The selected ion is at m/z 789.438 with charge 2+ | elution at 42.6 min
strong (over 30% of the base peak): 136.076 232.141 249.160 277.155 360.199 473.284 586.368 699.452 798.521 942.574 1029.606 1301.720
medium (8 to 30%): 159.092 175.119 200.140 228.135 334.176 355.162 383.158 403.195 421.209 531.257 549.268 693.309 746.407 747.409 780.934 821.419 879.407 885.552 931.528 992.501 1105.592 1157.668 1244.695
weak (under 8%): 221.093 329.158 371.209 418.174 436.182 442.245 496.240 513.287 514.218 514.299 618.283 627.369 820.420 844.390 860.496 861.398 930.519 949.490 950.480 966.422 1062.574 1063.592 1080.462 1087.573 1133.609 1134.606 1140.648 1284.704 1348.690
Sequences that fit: {"IYGSQSGSVLLLQGR": "99%"}
PTMs: none
Formula: C69H116N20O22
Intensity explained: 76%
Precursor neutral mass: 1576.861 Da
Order not shown by the fragments: I1-Y2
Explained peaks: {"y1 +R": 175.119, "y2 +G": 232.141, "y3 +Q": 360.199, "y4 +L": 473.284, "y5 +L": 586.368, "y6 +L": 699.452, "y7 +V": 798.521, "y8 +S": 885.552, "y9 +G": 942.574, "y10 +S": 1029.606, "y11 +Q": 1157.668, "y12 +S": 1244.695, "y13 +G": 1301.720, "b2 +IY": 277.155, "b3 +G": 334.176, "b4 +S": 421.209, "b5 +Q": 549.268, "b10": 992.501, "b11 +L": 1105.592, "y11-NH3": 1140.648, "b4-H2O": 403.195, "b5-H2O": 531.257, "b6-H2O": 618.283, "b11-H2O": 1087.573, "a2": 249.160, "int(YG)": 221.093, "int(YGSQ)": 436.182, "Y immonium": 136.076}

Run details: This sample is of Homo sapiens origin. Fragmented using HCD.